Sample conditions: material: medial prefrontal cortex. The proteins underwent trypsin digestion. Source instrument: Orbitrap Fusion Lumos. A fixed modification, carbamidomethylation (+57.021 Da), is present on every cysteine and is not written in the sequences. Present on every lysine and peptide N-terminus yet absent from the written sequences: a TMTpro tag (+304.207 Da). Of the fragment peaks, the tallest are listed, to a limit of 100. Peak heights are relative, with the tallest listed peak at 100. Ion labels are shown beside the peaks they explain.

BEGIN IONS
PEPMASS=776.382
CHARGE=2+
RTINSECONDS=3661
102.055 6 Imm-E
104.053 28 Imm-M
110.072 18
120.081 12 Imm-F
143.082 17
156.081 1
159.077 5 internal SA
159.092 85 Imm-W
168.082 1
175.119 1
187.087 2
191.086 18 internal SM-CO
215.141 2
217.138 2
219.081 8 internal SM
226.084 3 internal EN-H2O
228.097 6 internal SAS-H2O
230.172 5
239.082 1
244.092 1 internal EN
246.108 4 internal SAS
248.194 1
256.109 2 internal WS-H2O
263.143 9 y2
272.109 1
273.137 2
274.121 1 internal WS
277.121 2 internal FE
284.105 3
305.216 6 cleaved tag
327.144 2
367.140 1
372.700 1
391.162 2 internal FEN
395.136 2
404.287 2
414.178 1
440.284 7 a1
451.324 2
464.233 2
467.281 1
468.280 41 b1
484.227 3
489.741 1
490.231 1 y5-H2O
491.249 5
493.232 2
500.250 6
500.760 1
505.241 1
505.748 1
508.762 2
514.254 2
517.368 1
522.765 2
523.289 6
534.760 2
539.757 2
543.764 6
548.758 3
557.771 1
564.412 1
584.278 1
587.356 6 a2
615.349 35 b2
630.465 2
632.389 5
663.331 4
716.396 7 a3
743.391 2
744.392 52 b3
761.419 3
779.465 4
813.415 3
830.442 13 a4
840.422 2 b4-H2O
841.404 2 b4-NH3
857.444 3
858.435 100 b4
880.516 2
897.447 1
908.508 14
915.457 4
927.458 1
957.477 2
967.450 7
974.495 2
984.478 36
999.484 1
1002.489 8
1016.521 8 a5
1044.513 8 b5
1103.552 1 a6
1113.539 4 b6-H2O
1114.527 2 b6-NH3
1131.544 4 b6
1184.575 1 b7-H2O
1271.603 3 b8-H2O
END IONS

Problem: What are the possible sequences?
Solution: YFENWSASMI
Confidence: confident, 99%

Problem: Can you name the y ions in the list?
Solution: y2.

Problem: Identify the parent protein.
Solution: Cytochrome c oxidase subunit 2 (Mtco2, P00405), residues 218 to 227 (shared; other genes: 1).